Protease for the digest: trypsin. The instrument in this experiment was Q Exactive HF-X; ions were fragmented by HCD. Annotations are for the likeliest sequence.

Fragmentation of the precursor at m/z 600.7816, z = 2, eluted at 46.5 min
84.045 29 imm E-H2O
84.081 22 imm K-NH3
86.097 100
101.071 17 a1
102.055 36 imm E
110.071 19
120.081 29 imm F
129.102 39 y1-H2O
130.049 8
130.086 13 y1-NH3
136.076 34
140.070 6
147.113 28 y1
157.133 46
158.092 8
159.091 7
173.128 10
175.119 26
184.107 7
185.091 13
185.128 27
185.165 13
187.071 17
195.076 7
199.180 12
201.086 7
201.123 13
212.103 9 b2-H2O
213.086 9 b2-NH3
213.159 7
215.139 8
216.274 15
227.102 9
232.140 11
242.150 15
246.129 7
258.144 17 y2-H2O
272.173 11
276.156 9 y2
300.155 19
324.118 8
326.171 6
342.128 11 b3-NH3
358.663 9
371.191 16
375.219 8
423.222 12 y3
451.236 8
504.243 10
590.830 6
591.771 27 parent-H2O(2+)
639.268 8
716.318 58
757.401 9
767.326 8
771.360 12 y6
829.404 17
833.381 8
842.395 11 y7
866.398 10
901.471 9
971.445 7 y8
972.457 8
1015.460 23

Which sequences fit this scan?
QTEANSFFEK
Estimated probability: 99%